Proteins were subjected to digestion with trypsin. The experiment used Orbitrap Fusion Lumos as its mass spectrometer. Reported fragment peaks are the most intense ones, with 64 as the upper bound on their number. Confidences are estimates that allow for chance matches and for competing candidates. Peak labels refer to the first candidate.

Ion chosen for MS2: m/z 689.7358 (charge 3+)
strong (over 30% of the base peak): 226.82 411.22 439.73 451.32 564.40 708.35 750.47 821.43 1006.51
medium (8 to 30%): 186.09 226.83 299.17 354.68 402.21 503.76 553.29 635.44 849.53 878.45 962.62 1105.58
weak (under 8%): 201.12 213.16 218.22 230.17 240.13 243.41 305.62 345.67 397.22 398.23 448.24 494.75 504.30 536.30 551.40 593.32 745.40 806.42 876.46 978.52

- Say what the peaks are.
  186.09	GQ internal
213.16	VL internal
299.17	LGQ internal
451.32	y1
536.30	b3
564.40	y2
593.32	b4
635.44	y3
708.35	b5
750.47	y4
821.43	b6
849.53	y5
878.45	b7
962.62	y6
978.52	a8
1006.51	b8
1105.58	b9

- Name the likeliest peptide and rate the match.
  * (tmtpro)-SGSGDLGQVLVDAIK(tmtpro) (firm)